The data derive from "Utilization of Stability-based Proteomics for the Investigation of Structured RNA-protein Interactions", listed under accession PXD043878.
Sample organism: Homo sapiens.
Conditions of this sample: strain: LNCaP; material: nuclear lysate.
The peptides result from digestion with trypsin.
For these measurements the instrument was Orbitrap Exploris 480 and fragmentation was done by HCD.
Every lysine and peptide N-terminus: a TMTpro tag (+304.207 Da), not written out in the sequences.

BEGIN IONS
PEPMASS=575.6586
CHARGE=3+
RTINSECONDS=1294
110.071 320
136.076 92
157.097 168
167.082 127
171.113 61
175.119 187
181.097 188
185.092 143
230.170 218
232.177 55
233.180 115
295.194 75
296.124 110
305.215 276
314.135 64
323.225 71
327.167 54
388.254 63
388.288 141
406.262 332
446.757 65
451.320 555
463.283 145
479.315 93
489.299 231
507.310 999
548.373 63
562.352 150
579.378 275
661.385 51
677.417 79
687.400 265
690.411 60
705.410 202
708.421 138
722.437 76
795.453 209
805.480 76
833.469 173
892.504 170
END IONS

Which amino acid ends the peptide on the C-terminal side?
Lysine [K].

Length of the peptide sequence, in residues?
Residues: 10.

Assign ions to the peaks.
451.320 -> y1 | 579.378 -> y2 | 708.421 -> y3 | 795.453 -> y4 | 892.504 -> y5 | 446.757 -> y5^2 | 406.262 -> b1 | 507.310 -> b2 | 705.410 -> b4 | 833.469 -> b5 | 562.352 -> y2-NH3 | 690.411 -> y3-H2O | 489.299 -> b2-H2O | 687.400 -> b4-H2O | 479.315 -> a2 | 677.417 -> a4 | 157.097 -> int. PS-CO | 167.082 -> int. PS-H2O | 185.092 -> int. PS | 296.124 -> int. PSE-H2O | 314.135 -> int. PSE | 327.167 -> int. PTQ | 305.215 -> intact tag

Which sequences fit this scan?
* TTPTQPSEQK, probability 99%

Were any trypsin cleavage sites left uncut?
None were missed.